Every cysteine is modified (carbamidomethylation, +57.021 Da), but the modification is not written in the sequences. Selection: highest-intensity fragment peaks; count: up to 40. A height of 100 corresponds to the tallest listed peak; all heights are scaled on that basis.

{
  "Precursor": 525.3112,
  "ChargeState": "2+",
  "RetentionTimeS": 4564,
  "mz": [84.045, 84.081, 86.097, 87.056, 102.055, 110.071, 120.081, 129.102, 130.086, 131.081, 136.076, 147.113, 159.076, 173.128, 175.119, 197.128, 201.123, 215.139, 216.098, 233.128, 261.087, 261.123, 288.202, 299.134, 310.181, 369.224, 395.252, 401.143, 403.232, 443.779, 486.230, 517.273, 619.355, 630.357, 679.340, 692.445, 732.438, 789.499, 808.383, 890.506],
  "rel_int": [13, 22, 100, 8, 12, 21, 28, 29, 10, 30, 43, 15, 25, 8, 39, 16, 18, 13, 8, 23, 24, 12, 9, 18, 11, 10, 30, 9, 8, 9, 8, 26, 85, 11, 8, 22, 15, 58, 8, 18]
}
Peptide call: YPPPLIPPR
Assignment confidence: 0.99
Mods: none; Chemical formula: C52H80N12O11; Matched intensity: 39%; Bond coverage: 5 of 8; Precursor neutral mass: 1048.608 Da
What each peak is: {"immonium L/I": 86.097, "immonium Y": 136.076, "y1": 175.119, "a2": 233.128, "b2": 261.123, "y3": 369.224, "y7(2+)": 395.252, "y8(2+)": 443.779, "y6": 692.445, "y7": 789.499}

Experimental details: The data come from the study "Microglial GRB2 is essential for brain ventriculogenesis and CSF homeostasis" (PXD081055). This one is from Mus musculus. Recorded for this sample: material: whole brain; genotype: wild type (Grb2 fl/fl control). Enzyme used for proteolysis: trypsin. Spectra from Q Exactive Plus, fragmentation method HCD.